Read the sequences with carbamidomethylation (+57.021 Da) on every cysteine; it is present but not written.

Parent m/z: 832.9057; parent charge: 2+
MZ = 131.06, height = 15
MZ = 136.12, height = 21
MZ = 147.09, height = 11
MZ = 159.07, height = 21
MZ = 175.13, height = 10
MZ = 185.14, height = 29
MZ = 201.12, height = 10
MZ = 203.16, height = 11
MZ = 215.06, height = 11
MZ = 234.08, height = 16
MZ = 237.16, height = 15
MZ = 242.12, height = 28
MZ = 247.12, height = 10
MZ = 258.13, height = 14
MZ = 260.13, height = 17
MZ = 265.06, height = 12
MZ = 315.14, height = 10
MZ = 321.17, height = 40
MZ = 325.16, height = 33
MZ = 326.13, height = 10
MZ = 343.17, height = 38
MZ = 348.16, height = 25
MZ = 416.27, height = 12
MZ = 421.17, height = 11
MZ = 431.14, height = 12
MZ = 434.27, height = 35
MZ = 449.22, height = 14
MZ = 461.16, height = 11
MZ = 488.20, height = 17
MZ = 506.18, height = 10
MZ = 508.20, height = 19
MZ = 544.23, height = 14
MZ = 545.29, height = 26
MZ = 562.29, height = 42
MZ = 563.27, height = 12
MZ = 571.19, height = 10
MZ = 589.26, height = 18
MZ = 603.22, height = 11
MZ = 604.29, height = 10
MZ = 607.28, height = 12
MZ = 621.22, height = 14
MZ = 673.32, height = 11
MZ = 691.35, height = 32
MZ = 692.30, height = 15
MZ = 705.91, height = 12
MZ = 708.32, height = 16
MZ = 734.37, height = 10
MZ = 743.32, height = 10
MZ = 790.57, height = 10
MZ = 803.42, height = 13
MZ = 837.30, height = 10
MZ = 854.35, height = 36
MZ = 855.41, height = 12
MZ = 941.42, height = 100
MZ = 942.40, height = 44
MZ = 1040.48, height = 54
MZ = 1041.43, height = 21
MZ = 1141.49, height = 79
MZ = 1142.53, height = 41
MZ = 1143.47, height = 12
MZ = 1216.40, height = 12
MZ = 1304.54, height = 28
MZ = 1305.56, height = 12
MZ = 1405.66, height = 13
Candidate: SATTYTVSYEQLSSK
Confidence in the match: high
Error: +1.7 ppm
Cleavages seen: 13 of 14
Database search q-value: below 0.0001
From protein: Phycobilisome linker polypeptide (Tery_4105, Q10XB1)
Residues the ladder does not order: S1-A2
Annotation: 131.06 -> a2 | 136.12 -> immonium Y | 147.09 -> y1 | 159.07 -> b2 | 234.08 -> y2 | 242.12 -> b3-H2O | 260.13 -> b3 | 321.17 -> y3 | 343.17 -> b4-H2O | 416.27 -> y4-H2O | 434.27 -> y4 | 506.18 -> b5-H2O | 545.29 -> y5-NH3 | 562.29 -> y5 | 563.27 -> y5 isotope | 571.19 -> y10(2+) | 607.28 -> b6-H2O | 673.32 -> y6-H2O | 691.35 -> y6 | 692.30 -> y6 isotope | 854.35 -> y7 | 855.41 -> y7 isotope | 941.42 -> y8 | 942.40 -> y8 isotope | 1040.48 -> y9 | 1041.43 -> y9 isotope | 1141.49 -> y10 | 1142.53 -> y10 isotope | 1304.54 -> y11 | 1305.56 -> y11 isotope | 1405.66 -> y12

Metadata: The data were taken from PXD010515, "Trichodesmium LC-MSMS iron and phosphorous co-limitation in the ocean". The sample was prepared from Trichodesmium erythraeum IMS101. Recorded for this sample: strain: IMS101. The protease used was trypsin. Spectrometer: Orbitrap Fusion. Fragments were measured at unit resolution, so match them within 0.5 m/z.